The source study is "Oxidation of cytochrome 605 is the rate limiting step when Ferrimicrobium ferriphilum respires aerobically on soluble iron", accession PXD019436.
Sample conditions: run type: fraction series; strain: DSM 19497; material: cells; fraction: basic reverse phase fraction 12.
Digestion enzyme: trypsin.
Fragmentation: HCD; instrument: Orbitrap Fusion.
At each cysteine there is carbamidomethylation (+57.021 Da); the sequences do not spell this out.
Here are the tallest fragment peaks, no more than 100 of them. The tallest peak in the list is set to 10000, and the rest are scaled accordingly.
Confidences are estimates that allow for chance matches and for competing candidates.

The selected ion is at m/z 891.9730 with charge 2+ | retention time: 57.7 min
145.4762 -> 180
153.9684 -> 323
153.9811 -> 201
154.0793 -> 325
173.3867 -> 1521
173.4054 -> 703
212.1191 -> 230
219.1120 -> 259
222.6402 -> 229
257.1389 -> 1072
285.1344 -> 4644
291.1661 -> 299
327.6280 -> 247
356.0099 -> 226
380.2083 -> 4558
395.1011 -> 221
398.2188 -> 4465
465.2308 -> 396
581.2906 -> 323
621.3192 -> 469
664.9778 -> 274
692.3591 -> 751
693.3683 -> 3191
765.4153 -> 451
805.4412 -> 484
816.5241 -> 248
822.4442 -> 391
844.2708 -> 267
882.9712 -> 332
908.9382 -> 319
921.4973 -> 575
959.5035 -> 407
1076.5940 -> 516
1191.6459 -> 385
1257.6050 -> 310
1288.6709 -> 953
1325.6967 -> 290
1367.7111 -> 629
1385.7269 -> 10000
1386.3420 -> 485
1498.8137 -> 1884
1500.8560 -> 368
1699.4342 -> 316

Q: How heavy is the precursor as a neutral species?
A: M = (m/z − 1.00728) × 2 = 1781.931 Da.

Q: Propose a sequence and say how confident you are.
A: {"HFIPPDSALLAGVSSSGK": "99%"}

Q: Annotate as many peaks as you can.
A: 257.1389: a2; 285.1344: b2; 291.1661: y3; 380.2083: b3-H2O; 398.2188: b3; 465.2308: y5; 581.2906: int PPDSAL; 621.3192: y7; 692.3591: y8; 693.3683: y15(2+); 805.4412: y9; 882.9712: parent-H2O(2+); 1076.5940: y12; 1288.6709: y14; 1367.7111: y15-H2O; 1385.7269: y15; 1498.8137: y16